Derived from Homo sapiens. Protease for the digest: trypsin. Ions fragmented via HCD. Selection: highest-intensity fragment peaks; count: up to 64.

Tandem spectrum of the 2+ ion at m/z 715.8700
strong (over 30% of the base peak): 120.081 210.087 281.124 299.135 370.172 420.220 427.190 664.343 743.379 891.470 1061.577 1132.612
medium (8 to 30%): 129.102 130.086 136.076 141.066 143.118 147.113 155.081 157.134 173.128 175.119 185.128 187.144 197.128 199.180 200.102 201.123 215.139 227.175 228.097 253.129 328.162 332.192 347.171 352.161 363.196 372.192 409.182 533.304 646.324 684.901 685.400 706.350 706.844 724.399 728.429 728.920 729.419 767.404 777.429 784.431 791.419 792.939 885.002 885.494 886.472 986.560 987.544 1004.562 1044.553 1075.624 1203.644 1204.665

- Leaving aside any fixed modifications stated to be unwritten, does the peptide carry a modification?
  Modified: yes (carbamylation on the N-terminus).

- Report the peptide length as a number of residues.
  Peptide length = 14 residues.

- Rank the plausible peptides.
  1. (+43.01)-PSAAGINLMIGSTR (confidence 99%)

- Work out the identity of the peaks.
  141.066	b1
175.119	y1
200.102	a2
210.087	b2-H2O
228.097	b2
281.124	b3-H2O
299.135	b3
352.161	b4-H2O
363.196	y3
370.172	b4
409.182	b5-H2O
420.220	y4
427.190	b5
533.304	y5
664.343	y6
767.404	b8
777.429	y7
891.470	y8
1004.562	y9
1044.553	y10-NH3
1061.577	y10
1132.612	y11
1203.644	y12